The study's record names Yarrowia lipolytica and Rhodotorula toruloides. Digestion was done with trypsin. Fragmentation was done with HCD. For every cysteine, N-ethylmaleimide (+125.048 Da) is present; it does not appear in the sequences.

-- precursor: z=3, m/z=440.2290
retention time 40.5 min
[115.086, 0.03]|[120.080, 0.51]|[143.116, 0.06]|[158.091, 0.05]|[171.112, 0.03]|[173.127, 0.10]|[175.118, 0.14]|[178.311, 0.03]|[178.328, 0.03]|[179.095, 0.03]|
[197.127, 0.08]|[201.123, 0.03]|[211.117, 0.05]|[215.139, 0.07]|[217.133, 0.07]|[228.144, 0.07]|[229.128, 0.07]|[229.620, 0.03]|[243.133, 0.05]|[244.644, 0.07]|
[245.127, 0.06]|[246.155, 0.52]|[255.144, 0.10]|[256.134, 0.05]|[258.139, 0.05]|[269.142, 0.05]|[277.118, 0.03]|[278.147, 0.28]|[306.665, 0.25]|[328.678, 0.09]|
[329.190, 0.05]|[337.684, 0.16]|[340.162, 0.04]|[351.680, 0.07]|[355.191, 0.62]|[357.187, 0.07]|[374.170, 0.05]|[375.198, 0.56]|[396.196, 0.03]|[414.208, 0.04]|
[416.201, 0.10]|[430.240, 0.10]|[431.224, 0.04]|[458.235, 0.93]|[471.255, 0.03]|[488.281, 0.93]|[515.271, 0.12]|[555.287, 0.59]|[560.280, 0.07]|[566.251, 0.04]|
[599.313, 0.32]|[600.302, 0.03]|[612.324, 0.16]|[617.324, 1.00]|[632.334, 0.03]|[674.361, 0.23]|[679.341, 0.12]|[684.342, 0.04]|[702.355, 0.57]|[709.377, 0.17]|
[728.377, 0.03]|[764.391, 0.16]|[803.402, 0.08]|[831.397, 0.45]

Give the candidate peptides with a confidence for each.
#1 ARTEPFELEAR - 99%

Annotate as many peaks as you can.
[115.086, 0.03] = unassigned|[120.080, 0.51] = imm(F)|[143.116, 0.06] = unassigned|[158.091, 0.05] = y1-NH3|[171.112, 0.03] = unassigned|[173.127, 0.10] = unassigned|[175.118, 0.14] = y1|[178.311, 0.03] = unassigned|[178.328, 0.03] = unassigned|[179.095, 0.03] = y3-H2O^2|
[197.127, 0.08] = unassigned|[201.123, 0.03] = unassigned|[211.117, 0.05] = b2-NH3|[215.139, 0.07] = EL-CO internal|[217.133, 0.07] = PF-CO internal|[228.144, 0.07] = b2|[229.128, 0.07] = y2-NH3|[229.620, 0.03] = b4^2|[243.133, 0.05] = EL internal|[244.644, 0.07] = y4^2|
[245.127, 0.06] = PF internal|[246.155, 0.52] = y2|[255.144, 0.10] = unassigned|[256.134, 0.05] = unassigned|[258.139, 0.05] = unassigned|[269.142, 0.05] = b5-H2O^2|[277.118, 0.03] = FE internal|[278.147, 0.28] = b5^2|[306.665, 0.25] = unassigned|[328.678, 0.09] = unassigned|
[329.190, 0.05] = b3|[337.684, 0.16] = unassigned|[340.162, 0.04] = unassigned|[351.680, 0.07] = b6^2|[355.191, 0.62] = unassigned|[357.187, 0.07] = y3-H2O|[374.170, 0.05] = EPF internal|[375.198, 0.56] = y3|[396.196, 0.03] = unassigned|[414.208, 0.04] = unassigned|
[416.201, 0.10] = b7^2|[430.240, 0.10] = a4|[431.224, 0.04] = y7^2|[458.235, 0.93] = b4|[471.255, 0.03] = y4-NH3|[488.281, 0.93] = y4|[515.271, 0.12] = unassigned|[555.287, 0.59] = b5|[560.280, 0.07] = unassigned|[566.251, 0.04] = unassigned|
[599.313, 0.32] = y5-H2O|[600.302, 0.03] = y5-NH3|[612.324, 0.16] = unassigned|[617.324, 1.00] = y5|[632.334, 0.03] = unassigned|[674.361, 0.23] = a6|[679.341, 0.12] = unassigned|[684.342, 0.04] = b6-H2O|[702.355, 0.57] = b6|[709.377, 0.17] = unassigned|
[728.377, 0.03] = unassigned|[764.391, 0.16] = y6|[803.402, 0.08] = a7|[831.397, 0.45] = b7

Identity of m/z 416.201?
Ion b7^2 is the peak at m/z 416.201: the first 7 residues (ARTEPFE), charge 2+.